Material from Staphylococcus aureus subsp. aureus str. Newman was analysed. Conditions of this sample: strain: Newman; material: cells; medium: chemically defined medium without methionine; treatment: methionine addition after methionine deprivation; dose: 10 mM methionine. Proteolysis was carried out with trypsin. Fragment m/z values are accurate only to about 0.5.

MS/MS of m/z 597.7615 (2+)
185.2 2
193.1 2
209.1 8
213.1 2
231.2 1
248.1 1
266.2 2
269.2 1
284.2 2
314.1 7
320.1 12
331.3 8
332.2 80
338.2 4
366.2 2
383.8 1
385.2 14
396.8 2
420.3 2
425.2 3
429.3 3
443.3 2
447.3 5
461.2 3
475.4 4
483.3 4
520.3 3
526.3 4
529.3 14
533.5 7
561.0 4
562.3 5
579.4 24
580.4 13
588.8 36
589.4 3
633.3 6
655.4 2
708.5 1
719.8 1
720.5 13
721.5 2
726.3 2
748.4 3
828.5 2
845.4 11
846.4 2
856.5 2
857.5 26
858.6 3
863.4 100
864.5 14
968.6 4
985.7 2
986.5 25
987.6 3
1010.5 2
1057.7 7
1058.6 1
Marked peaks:
185.2	y1
209.1	b2
320.1	b3-H2O
332.2	y2
338.2	b3
475.4	b4
529.3	y9++
562.3	b5
588.8	prec-H2O++
633.3	y5
720.5	y6
721.5	y6 isotope
748.4	b7
845.4	b8-H2O
846.4	b8-H2O isotope
857.5	y7
858.6	y7 isotope
863.4	b8
864.5	b8 isotope
968.6	y8-H2O
986.5	y8
987.6	y8 isotope
1010.5	b9
1057.7	y9
1058.6	y9 isotope
Candidate: HAEHSGEDFR(+10) (very strong)
Modified residues: a heavy SILAC label on R10 | Chemical formula: C43[13C]6H69N13[15N]4O18 | Calculated mass: 1193.5089 Da | Intensity explained: 74% | Bond coverage: 8 of 9 | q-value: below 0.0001 | Protein match: Glycine--tRNA ligase (glyQS, A6QHA8) | Organism: Staphylococcus aureus | Measured neutral mass: 1193.508 Da